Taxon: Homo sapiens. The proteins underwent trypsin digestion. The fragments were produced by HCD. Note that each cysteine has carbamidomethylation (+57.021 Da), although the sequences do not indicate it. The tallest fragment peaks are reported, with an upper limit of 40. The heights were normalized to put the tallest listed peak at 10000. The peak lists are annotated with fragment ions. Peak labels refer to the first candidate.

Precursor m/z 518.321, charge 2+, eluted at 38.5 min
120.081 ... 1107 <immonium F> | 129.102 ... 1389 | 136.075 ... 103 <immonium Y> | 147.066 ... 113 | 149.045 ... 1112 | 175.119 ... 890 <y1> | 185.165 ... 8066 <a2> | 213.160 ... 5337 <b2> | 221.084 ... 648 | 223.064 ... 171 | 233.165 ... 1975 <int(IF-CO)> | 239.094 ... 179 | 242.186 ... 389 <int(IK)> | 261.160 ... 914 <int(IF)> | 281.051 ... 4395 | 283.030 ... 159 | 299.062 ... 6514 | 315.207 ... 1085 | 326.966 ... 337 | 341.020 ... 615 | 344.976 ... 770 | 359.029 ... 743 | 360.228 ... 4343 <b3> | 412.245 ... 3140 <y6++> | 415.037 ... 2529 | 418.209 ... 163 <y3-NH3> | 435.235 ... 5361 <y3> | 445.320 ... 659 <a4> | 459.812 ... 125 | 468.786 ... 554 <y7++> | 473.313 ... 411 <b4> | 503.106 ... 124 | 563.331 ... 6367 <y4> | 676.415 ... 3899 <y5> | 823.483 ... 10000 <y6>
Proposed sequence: VIFIKPYR
Probability correct: 0.99
Mods: none
Monoisotopic mass: 1034.6277 Da
Bonds covered: 6 of 7
Source protein: TP53-target gene 5 protein (TP53TG5, Q9Y2B4)
Neutral mass: 1034.627 Da
Order taken from the database: P6-Y7